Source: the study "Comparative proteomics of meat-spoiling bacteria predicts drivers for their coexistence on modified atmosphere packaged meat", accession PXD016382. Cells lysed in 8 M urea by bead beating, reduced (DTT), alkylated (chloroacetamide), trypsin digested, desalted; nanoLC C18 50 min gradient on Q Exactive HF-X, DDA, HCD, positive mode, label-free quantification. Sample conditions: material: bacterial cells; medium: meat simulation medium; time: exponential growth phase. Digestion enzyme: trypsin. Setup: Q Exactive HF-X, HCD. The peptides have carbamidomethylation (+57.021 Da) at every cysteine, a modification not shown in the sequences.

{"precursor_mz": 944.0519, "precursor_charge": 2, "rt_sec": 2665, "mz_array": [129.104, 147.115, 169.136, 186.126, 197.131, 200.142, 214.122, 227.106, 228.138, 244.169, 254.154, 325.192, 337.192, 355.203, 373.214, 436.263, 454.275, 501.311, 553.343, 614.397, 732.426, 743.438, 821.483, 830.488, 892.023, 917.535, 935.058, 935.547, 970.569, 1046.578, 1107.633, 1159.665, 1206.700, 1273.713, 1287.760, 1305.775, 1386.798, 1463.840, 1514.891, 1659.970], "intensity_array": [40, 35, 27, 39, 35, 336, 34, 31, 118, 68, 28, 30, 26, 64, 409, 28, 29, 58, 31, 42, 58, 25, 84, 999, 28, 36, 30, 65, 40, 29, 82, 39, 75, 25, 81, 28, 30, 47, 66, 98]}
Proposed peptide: NIPVGTVVHNIELKPEK
Estimated confidence: very high
Chemical formula: C85H143N23O25
Precursor mass error: +14.1 ppm
Intensity explained: 91%
Bonds covered: 12 of 16
Residues whose order the peaks leave open: N1-I2, G5-T6, N10-I11, P15-E16
Matched peaks: 129.104 is y1-H2O; 147.115 is y1; 169.136 is internal-PV-CO; 197.131 is internal-PV; 200.142 is a2; 227.106 is internal-PE; 228.138 is b2; 254.154 is internal-PVG; 325.192 is b3; 355.203 is y3-H2O; 373.214 is y3; 454.275 is internal-PVGTV; 501.311 is y4; 553.343 is internal-PVGTVV; 614.397 is y5; 732.426 is y13²⁺; 743.438 is y6; 821.483 is y15-H2O²⁺; 830.488 is y15²⁺; 917.535 is b9; 935.547 is precursor-NH3²⁺; 970.569 is y8; 1107.633 is y9; 1206.700 is y10; 1273.713 is b12; 1287.760 is y11-H2O; 1305.775 is y11; 1386.798 is b13; 1463.840 is y13; 1514.891 is b14; 1659.970 is y15